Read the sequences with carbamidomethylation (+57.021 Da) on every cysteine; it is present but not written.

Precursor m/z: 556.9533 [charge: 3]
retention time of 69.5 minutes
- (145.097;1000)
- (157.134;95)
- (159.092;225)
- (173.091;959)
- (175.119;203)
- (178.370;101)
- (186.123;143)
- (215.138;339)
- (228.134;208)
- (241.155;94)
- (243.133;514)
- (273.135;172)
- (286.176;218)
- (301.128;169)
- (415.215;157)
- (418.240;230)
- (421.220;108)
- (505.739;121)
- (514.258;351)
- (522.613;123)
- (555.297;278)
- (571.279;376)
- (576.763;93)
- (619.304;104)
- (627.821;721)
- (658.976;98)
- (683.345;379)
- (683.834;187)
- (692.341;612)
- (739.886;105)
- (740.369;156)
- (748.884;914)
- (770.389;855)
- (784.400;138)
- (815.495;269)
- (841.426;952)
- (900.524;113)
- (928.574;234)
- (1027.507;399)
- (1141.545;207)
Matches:
#1 TALELNWASQHSGVR: 0.99
Modified residues: none
Precursor mass error: +0.1 ppm
Intensity explained: 89%
Precursor neutral mass: 1667.838 Da
Cleavage: one end was not made by the enzyme
Residues the ladder does not order: S9-Q10, S12-V14
What each peak is:
145.097: a(2)
173.091: b(2)
841.426: y(8)
748.884: y(13)^2+
770.389: y(7)
627.821: y(11)^2+
692.341: y(12)^2+
243.133: LE internal
1027.507: y(9)
683.345: y(12)-18^2+
571.279: y(10)^2+
514.258: y(9)^2+
215.138: LE-28 internal
555.297: y(5)
418.240: y(4)
159.092: immonium W
286.176: b(3)
228.134: LN internal
1141.545: y(10)
175.119: y(1)
683.834: y(12)-17^2+
273.135: NW-28 internal
301.128: NW internal
415.215: b(4)
740.369: y(13)-17^2+
784.400: y(14)^2+
505.739: y(9)-17^2+
421.220: y(8)^2+
739.886: y(13)-18^2+
619.304: y(11)-17^2+

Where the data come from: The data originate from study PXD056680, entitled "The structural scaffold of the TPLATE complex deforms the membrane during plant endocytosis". The specimen is from Arabidopsis thaliana. The digesting enzyme was trypsin.